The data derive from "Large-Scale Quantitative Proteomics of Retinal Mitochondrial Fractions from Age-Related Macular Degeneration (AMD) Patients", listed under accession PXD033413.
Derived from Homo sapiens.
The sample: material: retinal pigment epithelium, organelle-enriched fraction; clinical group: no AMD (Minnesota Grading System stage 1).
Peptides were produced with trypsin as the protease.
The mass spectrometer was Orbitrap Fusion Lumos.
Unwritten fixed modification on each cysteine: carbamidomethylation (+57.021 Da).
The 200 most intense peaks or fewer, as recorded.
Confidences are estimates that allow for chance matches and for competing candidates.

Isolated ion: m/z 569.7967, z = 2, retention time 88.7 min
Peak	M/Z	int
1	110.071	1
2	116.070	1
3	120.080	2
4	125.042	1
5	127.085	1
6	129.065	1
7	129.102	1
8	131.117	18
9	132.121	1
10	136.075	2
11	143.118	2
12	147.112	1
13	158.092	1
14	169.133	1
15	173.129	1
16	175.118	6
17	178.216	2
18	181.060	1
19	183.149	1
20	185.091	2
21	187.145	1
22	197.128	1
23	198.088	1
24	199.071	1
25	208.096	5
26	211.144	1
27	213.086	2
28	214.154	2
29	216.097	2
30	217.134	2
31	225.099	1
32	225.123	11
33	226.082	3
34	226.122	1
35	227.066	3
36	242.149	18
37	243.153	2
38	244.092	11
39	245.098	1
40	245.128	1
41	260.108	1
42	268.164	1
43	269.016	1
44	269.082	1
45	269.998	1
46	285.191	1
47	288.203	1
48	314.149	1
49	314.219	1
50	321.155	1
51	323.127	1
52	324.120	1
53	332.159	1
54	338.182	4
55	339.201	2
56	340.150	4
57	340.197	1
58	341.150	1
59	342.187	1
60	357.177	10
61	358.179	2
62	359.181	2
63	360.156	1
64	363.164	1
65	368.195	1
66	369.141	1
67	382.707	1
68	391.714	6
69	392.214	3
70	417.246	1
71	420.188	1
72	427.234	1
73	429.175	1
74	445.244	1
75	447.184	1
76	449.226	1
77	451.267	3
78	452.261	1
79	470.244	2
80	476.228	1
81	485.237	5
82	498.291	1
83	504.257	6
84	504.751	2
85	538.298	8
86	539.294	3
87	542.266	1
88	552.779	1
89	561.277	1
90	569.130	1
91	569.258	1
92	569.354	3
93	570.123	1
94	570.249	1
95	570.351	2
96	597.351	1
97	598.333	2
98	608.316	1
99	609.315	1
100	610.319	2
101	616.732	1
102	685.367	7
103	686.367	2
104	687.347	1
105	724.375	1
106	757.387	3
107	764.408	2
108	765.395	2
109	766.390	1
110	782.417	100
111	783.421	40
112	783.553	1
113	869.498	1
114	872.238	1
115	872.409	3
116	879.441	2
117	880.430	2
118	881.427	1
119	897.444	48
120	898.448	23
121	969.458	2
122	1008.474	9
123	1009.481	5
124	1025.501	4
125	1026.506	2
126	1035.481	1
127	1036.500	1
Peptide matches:
1. LQDPFSLYR - 99%
Calculated mass: 1137.5819 Da | Matched intensity: 75% | Bonds covered: 8 of 8 | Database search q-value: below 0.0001 | Protein match: Succinate dehydrogenase [ubiquinone] iron-sulfur subunit, mitochondrial (SDHB, P21912) | Taxon: Homo sapiens | Order not fixed by the main ion series: none
What each peak is: 120.080 [imm F] | 136.075 [imm Y] | 158.092 [y1-NH3] | 175.118 [y1] | 185.091 [int(DP-CO)] | 213.086 [int(DP)] | 214.154 [a2] | 216.097 [int(QD-CO)] | 217.134 [int(PF-CO)] | 225.123 [b2-NH3] | 242.149 [b2] | 243.153 [b2 isotope] | 244.092 [int(QD)] | 245.098 [int(QD) isotope] | 245.128 [int(PF)] | 314.149 [int(PFS-H2O)] | 321.155 [y2-NH3] | 332.159 [int(PFS)] | 338.182 [y2] | 340.150 [b3-NH3] | 357.177 [b3] | 358.179 [b3 isotope] | 360.156 [int(DPF)] | 382.707 [y6-H2O 2+] | 391.714 [y6 2+] | 392.214 [y6 2+ isotope] | 445.244 [int(PFSL)] | 447.184 [int(DPFS)] | 449.226 [y7 2+] | 451.267 [y3] | 538.298 [y4] | 685.367 [y5] | 686.367 [y5 isotope] | 764.408 [y6-H2O] | 765.395 [y6-NH3] | 782.417 [y6] | 783.421 [y6 isotope] | 879.441 [y7-H2O] | 897.444 [y7] | 898.448 [y7 isotope] | 1008.474 [y8-NH3] | 1009.481 [y8-NH3 isotope] | 1025.501 [y8] | 1026.506 [y8 isotope]
Apparently also in the isolation window: GLPDFASFSAK, 2+, precursor 570.29. Ions: 147.112 [y1] | 268.164 [b3] | 610.319 [y6] | 757.387 [y7] | 872.409 [y8]